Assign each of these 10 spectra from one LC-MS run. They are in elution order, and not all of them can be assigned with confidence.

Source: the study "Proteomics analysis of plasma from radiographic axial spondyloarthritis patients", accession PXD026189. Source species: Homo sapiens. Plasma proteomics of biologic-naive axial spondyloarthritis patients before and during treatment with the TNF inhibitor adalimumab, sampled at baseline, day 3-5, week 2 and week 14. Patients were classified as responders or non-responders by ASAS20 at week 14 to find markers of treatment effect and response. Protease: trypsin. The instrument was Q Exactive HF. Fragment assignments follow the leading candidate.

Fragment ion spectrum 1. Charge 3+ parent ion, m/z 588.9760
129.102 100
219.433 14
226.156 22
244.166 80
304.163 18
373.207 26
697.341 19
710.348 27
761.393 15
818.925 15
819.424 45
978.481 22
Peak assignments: 244.166 -> y2, 818.925 -> y13^2, 697.341 -> b11^2, 761.393 -> b12^2, 129.102 -> y1-18, 226.156 -> y2-18
Best candidate: KDNSVHW(+15.99)ERPQKPK
Certainty: 35%
Could also be: something unlisted (65%)

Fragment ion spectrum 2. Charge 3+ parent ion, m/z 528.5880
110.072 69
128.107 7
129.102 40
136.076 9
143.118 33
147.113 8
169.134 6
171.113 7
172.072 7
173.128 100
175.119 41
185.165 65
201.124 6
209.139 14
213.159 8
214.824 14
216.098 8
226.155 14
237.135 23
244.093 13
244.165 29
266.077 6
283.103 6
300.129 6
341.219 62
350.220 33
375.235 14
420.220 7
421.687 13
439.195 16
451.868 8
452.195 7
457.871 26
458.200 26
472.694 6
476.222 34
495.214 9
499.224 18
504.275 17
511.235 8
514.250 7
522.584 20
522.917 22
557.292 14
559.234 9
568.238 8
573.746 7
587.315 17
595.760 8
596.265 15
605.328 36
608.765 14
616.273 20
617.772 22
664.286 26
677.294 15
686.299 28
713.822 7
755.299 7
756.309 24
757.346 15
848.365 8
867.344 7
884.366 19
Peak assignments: 175.119 -> y1, 375.235 -> y3, 504.275 -> y4, 605.328 -> y5, 420.220 -> y7^2, 568.238 -> y9^2, 617.772 -> y10^2, 686.299 -> y11^2, 457.871 -> y11^3, 213.159 -> b2, 350.220 -> b3, 616.273 -> b5, 421.687 -> b7^2, 587.315 -> y5-18, 476.222 -> y8-17^2, 559.234 -> y9-18^2, 608.765 -> y10-18^2, 677.294 -> y11-18^2, 596.265 -> b10-18^2, 185.165 -> a2, 522.584 -> prec-18^3, 522.917 -> prec-17^3, 173.128 -> int TV-28, 201.124 -> int TV, 209.139 -> int VH-28, 237.135 -> int VH, 110.072 -> imm(H)
Best candidate: LVHVEEPHTETVR and a calcium ion in place of two protons (+37.947 Da), position not fixed by the fragments
Certainty: 90%
Could also be: -

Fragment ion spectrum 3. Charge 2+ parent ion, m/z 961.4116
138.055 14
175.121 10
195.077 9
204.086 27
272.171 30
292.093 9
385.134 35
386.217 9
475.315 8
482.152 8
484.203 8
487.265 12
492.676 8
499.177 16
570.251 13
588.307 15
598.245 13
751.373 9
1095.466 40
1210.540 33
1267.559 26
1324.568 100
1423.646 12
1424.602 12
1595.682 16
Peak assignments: 175.121 -> y1, 272.171 -> y2, 386.217 -> y3, 487.265 -> y4, 588.307 -> y5, 751.373 -> y6, 1210.540 -> y9, 1267.559 -> y10, 1324.568 -> y11, 1423.646 -> y12, 1595.682 -> y14, 499.177 -> b5, 598.245 -> b6, 1095.466 -> y8-18, 195.077 -> b2-17, 482.152 -> b5-17, 570.251 -> a6, 385.134 -> int PDGD, 484.203 -> int PDGDV
Best candidate: NPDGDVGGPW(+15.99)C(+57.02)YTTNPR
Certainty: 70%
Could also be: NPDGDVGGP(+15.99)WC(+57.02)YTTNPR (5%); something unlisted (25%)
These differ only in where the modification sits.

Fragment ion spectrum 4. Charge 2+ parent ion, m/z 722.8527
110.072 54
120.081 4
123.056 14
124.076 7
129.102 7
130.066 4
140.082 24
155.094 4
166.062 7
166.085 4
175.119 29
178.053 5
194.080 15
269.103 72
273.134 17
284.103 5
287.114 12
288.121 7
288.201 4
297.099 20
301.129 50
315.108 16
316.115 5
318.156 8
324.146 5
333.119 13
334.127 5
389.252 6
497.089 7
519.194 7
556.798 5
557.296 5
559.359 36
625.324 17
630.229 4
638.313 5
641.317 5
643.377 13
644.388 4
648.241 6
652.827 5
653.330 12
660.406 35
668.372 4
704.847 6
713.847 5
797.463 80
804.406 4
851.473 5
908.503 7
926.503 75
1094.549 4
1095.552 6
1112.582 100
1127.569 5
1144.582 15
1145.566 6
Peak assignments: none
Best candidate: not identified

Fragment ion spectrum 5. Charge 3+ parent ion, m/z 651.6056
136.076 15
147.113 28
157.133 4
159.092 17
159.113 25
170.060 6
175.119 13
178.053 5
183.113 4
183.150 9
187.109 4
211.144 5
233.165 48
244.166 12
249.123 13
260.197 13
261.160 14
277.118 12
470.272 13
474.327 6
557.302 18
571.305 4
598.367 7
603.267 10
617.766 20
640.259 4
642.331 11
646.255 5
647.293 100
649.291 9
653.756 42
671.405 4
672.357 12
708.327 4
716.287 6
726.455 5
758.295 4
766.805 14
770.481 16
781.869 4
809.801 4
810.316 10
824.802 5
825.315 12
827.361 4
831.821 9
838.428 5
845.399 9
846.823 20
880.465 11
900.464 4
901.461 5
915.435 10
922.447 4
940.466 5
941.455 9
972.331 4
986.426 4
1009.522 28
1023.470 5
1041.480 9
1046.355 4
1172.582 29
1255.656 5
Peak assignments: 175.119 -> y1, 647.293 -> y5, 716.287 -> y13^2, 766.805 -> y14^2, 846.823 -> y15^2, 261.160 -> b2, 758.295 -> y14-17^2, 233.165 -> a2, 136.076 -> imm(Y)
Best candidate: FLC(+57.02)TGGVSPYADPNTC(+57.02)R plus a potassium ion in place of a proton (+37.956 Da), site not determined
Certainty: 35%
Could also be: something unlisted (65%)

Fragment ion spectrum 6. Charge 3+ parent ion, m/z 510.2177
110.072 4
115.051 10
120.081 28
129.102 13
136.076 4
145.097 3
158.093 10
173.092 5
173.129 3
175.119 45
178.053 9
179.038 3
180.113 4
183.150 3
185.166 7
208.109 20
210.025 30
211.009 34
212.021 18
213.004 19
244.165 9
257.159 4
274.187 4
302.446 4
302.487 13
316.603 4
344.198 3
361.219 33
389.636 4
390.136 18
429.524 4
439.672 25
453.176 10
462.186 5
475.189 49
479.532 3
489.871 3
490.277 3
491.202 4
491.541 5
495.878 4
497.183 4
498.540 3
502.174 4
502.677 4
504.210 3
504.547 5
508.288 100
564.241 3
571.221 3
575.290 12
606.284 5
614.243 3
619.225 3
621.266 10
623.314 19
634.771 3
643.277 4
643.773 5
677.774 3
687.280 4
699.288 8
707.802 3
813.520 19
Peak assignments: 175.119 -> y1, 274.187 -> y2, 361.219 -> y3, 508.288 -> y4, 564.241 -> y9^2, 643.277 -> y11^2, 707.802 -> y12^2, 115.051 -> b2, 158.093 -> y1-17, 257.159 -> y2-17, 490.277 -> y4-18, 634.771 -> y11-17^2, 699.288 -> y12-17^2, 504.210 -> prec-18^3, 504.547 -> prec-17^3, 120.081 -> imm(F), 136.076 -> imm(Y), 643.773 -> y11^2 isotope
Best candidate: GGEGTGYFVDFSVR and a calcium ion in place of two protons (+37.947 Da), position not fixed by the fragments
Certainty: 90%
Could also be: -

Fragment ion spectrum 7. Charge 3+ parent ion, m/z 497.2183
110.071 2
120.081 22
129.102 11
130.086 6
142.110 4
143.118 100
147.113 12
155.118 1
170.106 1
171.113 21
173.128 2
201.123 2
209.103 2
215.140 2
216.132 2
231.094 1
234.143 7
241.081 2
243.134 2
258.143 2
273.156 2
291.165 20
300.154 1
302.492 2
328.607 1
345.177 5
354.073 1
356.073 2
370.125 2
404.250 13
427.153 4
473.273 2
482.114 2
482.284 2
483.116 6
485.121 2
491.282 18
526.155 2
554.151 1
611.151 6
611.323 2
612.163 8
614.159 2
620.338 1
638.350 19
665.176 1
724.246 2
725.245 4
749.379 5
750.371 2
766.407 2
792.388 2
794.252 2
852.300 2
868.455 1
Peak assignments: 147.113 -> y1, 234.143 -> y2, 291.165 -> y3, 404.250 -> y4, 491.282 -> y5, 638.350 -> y6, 766.407 -> y7, 171.113 -> b2, 300.154 -> b3, 482.114 -> b4, 611.151 -> b5, 852.300 -> b7, 129.102 -> y1-18, 130.086 -> y1-17, 216.132 -> y2-18, 273.156 -> y3-18, 473.273 -> y5-18, 620.338 -> y6-18, 749.379 -> y7-17, 143.118 -> a2, 173.128 -> int SL-28, 201.123 -> int SL, 215.140 -> int LE-28, 243.134 -> int LE, 258.143 -> int SLG, 345.177 -> int SLGS, 120.081 -> imm(F)
Best candidate: GLEEELQFSLGSK plus an iron(III) ion in place of three protons (+52.911 Da), site not determined
Certainty: 90%
Could also be: -

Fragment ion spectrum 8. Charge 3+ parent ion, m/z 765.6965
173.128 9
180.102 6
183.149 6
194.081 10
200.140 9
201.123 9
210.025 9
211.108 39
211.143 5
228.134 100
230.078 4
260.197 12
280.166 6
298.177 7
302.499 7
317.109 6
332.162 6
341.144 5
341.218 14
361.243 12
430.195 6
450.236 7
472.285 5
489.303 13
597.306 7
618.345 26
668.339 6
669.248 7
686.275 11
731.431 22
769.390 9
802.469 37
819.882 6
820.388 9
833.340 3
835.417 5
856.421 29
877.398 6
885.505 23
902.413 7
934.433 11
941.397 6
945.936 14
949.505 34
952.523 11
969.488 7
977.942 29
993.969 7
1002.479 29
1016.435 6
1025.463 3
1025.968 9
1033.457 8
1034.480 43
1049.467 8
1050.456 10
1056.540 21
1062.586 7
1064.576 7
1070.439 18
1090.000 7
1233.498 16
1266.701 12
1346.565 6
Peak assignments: 260.197 -> y2, 361.243 -> y3, 489.303 -> y4, 618.345 -> y5, 731.431 -> y6, 802.469 -> y7, 949.505 -> y8, 1062.586 -> y9, 819.882 -> y13^2, 877.398 -> y14^2, 934.433 -> y15^2, 977.942 -> y16^2, 1034.480 -> y17^2, 228.134 -> b2, 341.218 -> b3, 1070.439 -> b9, 1233.498 -> b10, 1346.565 -> b11, 472.285 -> y4-17, 885.505 -> y8-64, 945.936 -> y16-64^2, 1002.479 -> y17-64^2, 1025.463 -> y17-18^2, 1025.968 -> y17-17^2, 1090.000 -> y18-17^2, 211.108 -> b2-17, 200.140 -> a2, 173.128 -> int LS-28, 201.123 -> int LS, 230.078 -> int ND, 317.109 -> int SND, 332.162 -> int IM(+15.99)A, 430.195 -> int LSND, 820.388 -> y13^2 isotope
Best candidate: VQLSNDFDEYIM(+15.99)AIEQTIK plus a sodium ion in place of a proton (+21.982 Da), site not determined
Certainty: 90%
Could also be: -

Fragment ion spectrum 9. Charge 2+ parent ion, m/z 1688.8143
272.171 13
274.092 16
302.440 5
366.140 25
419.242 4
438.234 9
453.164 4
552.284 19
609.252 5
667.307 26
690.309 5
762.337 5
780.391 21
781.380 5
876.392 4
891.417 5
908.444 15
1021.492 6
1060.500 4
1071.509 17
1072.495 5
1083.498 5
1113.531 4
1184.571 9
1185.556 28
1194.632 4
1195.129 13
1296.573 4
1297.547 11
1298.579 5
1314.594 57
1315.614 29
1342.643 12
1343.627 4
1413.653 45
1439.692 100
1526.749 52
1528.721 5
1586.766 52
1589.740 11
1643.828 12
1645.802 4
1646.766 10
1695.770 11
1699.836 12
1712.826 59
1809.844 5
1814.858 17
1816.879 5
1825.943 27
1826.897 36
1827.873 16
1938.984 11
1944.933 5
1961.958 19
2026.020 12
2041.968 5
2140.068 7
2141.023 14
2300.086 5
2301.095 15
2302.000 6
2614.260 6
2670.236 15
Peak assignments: 438.234 -> y4, 552.284 -> y5, 667.307 -> y6, 780.391 -> y7, 908.444 -> y8, 1071.509 -> y9, 1185.556 -> y10, 1314.594 -> y11, 1413.653 -> y12, 1526.749 -> y13, 1712.826 -> y14, 1825.943 -> y15, 1938.984 -> y16, 2026.020 -> y17, 2140.068 -> y18, 2300.086 -> y19, 2614.260 -> y22, 762.337 -> b6, 876.392 -> b7, 891.417 -> y8-17, 1296.573 -> y11-18, 1297.547 -> y11-17, 1695.770 -> y14-17, 1646.766 -> b14-17, 1944.933 -> b16-18, 2301.095 -> y19 isotope
Best candidate: YVEQNQNSIC(+57.02)NSLLWLVENYQLDNGSFK via the M+1 peak
Certainty: 98%
Could also be: -
Calculated mass: 3374.5878 Da

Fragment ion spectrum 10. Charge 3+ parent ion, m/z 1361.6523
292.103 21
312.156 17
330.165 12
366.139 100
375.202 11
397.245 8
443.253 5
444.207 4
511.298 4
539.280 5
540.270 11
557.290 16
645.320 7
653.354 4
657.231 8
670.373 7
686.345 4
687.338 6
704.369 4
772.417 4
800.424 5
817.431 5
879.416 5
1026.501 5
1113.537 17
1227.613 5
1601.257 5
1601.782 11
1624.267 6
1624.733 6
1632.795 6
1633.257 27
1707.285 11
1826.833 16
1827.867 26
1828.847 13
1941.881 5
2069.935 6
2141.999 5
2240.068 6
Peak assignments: 397.245 -> y3, 511.298 -> y4, 1026.501 -> y8, 1113.537 -> y9, 1826.833 -> y15, 1941.881 -> y16, 2069.935 -> y17, 2240.068 -> y19, 1633.257 -> y28^2, 330.165 -> b3, 443.253 -> b4, 557.290 -> b5, 670.373 -> b6, 817.431 -> b7, 1601.257 -> y28-64^2, 1624.267 -> y28-18^2, 1624.733 -> y28-17^2, 312.156 -> b3-18, 539.280 -> b5-18, 540.270 -> b5-17, 653.354 -> b6-17, 800.424 -> b7-17, 375.202 -> int NLF, 444.207 -> int DTIN, 645.320 -> int PATLFD
Best candidate: IDTINLFPATLFDAYM(+15.99)VAQN(+0.98)PGEWMLSC(+57.02)QNLNHLK via the M+1 peak
Certainty: 85%
Could also be: something unlisted (15%)
Calculated mass: 4080.9424 Da